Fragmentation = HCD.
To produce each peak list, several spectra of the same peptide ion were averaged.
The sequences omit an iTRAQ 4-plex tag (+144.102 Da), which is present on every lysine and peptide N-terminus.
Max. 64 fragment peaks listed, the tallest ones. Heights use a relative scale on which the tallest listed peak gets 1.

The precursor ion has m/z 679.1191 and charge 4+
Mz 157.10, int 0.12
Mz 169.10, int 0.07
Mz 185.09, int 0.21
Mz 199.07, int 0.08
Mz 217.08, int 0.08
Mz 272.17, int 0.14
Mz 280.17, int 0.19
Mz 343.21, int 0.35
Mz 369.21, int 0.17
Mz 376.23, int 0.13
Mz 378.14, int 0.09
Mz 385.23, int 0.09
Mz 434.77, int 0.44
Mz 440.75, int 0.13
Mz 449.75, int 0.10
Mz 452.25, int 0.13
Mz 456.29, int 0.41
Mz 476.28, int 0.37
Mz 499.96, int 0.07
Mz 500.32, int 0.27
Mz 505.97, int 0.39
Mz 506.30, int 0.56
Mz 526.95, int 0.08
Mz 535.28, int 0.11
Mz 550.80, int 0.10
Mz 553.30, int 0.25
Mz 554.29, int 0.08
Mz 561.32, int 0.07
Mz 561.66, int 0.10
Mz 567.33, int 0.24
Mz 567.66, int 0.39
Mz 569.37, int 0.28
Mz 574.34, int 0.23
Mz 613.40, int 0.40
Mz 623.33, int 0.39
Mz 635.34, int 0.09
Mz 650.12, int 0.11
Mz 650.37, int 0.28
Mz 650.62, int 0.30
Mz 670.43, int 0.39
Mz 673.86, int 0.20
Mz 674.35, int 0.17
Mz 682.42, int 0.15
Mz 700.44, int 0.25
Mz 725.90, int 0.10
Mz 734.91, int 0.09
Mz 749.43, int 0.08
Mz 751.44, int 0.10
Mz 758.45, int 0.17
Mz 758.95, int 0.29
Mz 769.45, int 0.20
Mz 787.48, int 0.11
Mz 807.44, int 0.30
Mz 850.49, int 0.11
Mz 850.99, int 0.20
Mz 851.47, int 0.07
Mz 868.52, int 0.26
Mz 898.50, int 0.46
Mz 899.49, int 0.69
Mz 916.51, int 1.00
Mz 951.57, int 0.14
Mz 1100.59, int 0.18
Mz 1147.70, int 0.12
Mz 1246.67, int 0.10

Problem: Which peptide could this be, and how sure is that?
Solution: ELILSSEPSPAVTPVT(+79.97)PTTLIAPR
Reliability: 0.99

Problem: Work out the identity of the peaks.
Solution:
- 157.10: internal-PS-CO
- 169.10: internal-PA
- 185.09: internal-PS
- 199.07: internal-SE-H2O
- 217.08: internal-SE
- 272.17: y2
- 343.21: y3
- 369.21: internal-PAVT
- 378.14: internal-PVT(+79.97)
- 434.77: y8++
- 452.25: internal-PSPAV
- 456.29: y4
- 476.28: y9-H3PO4++
- 500.32: b3
- 553.30: internal-PSPAVT
- 554.29: y21++++
- 569.37: y5
- 574.34: y11-H3PO4++
- 613.40: b4
- 623.33: y11++
- 670.43: y6
- 673.86: y12++
- 674.35: y12++ isotope
- 682.42: b5-H2O
- 700.44: b5
- 758.45: y15-H3PO4++
- 758.95: y15-H3PO4++ isotope
- 769.45: b6-H2O
- 787.48: b6
- 807.44: y15++
- 868.52: y8
- 898.50: b7-H2O
- 899.49: y17++
- 916.51: b7
- 951.57: y9-H3PO4
- 1100.59: b9
- 1147.70: y11-H3PO4